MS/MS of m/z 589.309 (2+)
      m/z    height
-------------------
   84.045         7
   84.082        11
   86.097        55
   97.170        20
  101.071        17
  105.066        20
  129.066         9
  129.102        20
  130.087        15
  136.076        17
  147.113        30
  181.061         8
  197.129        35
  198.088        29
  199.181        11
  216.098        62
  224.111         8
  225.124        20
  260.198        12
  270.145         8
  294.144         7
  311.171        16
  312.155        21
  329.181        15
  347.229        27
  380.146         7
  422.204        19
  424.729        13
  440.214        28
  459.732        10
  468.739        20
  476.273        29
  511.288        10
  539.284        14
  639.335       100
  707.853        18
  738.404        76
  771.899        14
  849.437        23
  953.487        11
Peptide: (-17.03)-QISQVYESIK, probability 0.99
Formula: C53H84N12O18
Monoisotopic mass: 1176.6027 Da
Share of listed intensity explained: 86%
Cleavages seen: 8 of 9
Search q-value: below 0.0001
Precursor neutral mass: 1176.603 Da
Explained peaks: a1 at 84.045 | imm(K-NH3) at 84.082 | imm(L/I) at 86.097 | imm(Q) at 101.071 | y1-H2O at 129.102 | y1-NH3 at 130.087 | imm(Y) at 136.076 | y1 at 147.113 | a2 at 197.129 | internal-SQ-H2O at 198.088 | internal-SQ at 216.098 | b2 at 225.124 | y2 at 260.198 | b3-H2O at 294.144 | internal-ISQ-H2O at 311.171 | b3 at 312.155 | internal-ISQ at 329.181 | y3 at 347.229 | internal-YES at 380.146 | b4-H2O at 422.204 | y7-H2O++ at 424.729 | b4 at 440.214 | y8-NH3++ at 468.739 | y4 at 476.273 | a5 at 511.288 | b5 at 539.284 | y5 at 639.335 | y6 at 738.404 | y7-NH3 at 849.437 | y8 at 953.487

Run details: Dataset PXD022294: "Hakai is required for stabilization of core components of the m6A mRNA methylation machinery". Organism: Drosophila melanogaster. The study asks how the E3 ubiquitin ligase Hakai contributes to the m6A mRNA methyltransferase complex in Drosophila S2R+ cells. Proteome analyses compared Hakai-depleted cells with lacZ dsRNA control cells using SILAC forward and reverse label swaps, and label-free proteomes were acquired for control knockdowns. Proteins were digested with trypsin. Instrument: Q Exactive Plus; fragmentation: HCD.